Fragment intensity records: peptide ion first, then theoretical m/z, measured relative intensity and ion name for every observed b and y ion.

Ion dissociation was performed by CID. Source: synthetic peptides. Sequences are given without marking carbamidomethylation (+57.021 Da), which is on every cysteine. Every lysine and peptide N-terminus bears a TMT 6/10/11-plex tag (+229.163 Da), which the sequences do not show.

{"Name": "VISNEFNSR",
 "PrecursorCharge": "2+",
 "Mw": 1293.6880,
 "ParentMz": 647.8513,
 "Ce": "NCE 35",
 "x": [262.151,329.239,376.194,442.323,523.262,529.355,643.398,652.305,766.348,772.440,853.380,919.509,966.464,1033.552,1120.584],
 "height": [6,66,4,40,78,16,5,1,13,95,54,34,100,22,16],
 "ion": ["y2","b1","y3","b2","y4","b3","b4","y5","y6","b5","y7","b6","y8","b7","b8"]}

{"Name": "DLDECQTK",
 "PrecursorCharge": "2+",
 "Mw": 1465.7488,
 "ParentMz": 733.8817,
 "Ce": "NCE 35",
 "x": [345.197,376.276,458.281,477.323,561.787,573.308,605.382,702.351,765.413,862.381,894.455,990.440,1009.482,1091.488,1122.566],
 "height": [25,16,11,17,1,100,10,34,25,7,78,13,20,7,21],
 "ion": ["b1","y1","b2","y2","y7 2+","b3","y3","b4","y4","b5","y5","b6","y6","b7","y7"]}

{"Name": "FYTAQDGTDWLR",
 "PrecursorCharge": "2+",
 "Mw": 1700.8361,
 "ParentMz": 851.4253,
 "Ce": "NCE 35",
 "x": [288.203,377.239,431.706,474.282,531.254,540.302,589.309,641.350,663.310,690.357,712.387,747.378,840.445,862.405,955.472,990.464,1012.494,1061.501,1113.541,1162.549,1228.568,1325.612,1414.648,1527.732],
 "height": [3,17,2,58,1,13,2,15,2,2,10,100,10,4,95,4,3,11,3,12,50,21,4,7],
 "ion": ["y2","b1","y7 2+","y3","y9 2+","b2","y4","b3","y11 2+","y5","b4","y6","b5","y7","b6","y8","b7","y9","b8","y10","b9","y11","b10","b11"]}

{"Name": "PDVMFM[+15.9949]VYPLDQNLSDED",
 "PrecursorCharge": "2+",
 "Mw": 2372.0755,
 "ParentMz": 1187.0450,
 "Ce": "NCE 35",
 "x": [442.250,541.318,672.359,692.273,819.427,820.332,935.359,966.463,1065.531,1145.496,1228.594,1308.559,1325.647,1407.627,1438.731,1553.758,1554.663,1681.817,1701.731,1795.860,1832.772,1908.944],
 "height": [2,3,4,2,5,4,5,8,44,83,100,31,1,4,11,3,4,4,2,1,2,2],
 "ion": ["b2","b3","b4","y6","b5","y7","y8","b6","b7","y10","b8","y11","b9","y12","b10","b11","y13","b12","y14","b13","y15","b14"]}

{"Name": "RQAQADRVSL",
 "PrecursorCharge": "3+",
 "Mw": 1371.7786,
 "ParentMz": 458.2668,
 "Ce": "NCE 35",
 "x": [219.134,357.216,450.248,474.303,589.330,660.367],
 "height": [14,14,100,43,29,57],
 "ion": ["y2","b4 2+","b6 2+","y4","y5","y6"]}

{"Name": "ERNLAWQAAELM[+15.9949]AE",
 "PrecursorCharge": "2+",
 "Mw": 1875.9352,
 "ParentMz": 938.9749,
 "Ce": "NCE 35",
 "x": [359.213,366.133,479.217,515.314,564.312,599.830,608.260,629.357,635.349,679.297,699.870,742.441,750.334,756.412,759.872,813.478,829.930,865.448,878.392,999.557,1064.472,1127.616,1198.653,1269.690,1362.636,1398.733,1511.817,1518.737,1658.852],
 "height": [3,4,3,2,9,13,1,4,9,3,100,15,3,87,2,20,93,59,4,19,4,16,14,15,1,16,9,2,2],
 "ion": ["b1","y3","y4","b2","b7 2+","b8 2+","y5","b3","b9 2+","y6","b10 2+","b4","y7","b11 2+","y13 2+","b5","b12 2+","b13 2+","y8","b6","y9","b7","b8","b9","y12","b10","b11","y13","b12"]}

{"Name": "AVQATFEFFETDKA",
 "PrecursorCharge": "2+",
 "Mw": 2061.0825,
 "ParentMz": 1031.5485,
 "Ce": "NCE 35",
 "x": [301.207,447.313,562.340,599.371,663.387,700.419,792.430,831.914,847.488,939.498,976.530,1086.567,1123.599,1215.609,1270.667,1362.678,1399.710,1463.726,1500.757,1615.784,1761.890],
 "height": [12,100,10,41,29,25,22,2,20,31,43,31,21,21,10,15,11,16,2,17,2],
 "ion": ["b1","y2","y3","b4","y4","b5","y5","y12 2+","b6","y6","b7","y7","b8","y8","b9","y9","b10","y10","b11","b12","y13"]}

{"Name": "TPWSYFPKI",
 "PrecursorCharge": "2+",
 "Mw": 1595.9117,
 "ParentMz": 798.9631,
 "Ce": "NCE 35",
 "x": [331.218,489.360,492.292,585.331,586.413,614.350,633.858,701.382,733.481,864.445,896.544,983.576,1011.514,1169.656,1266.708],
 "height": [36,4,1,5,71,8,5,12,100,17,15,25,32,3,93],
 "ion": ["b1","y2","y6 2+","y7 2+","y3","b3","y8 2+","b4","y4","b5","y5","y6","b6","y7","y8"]}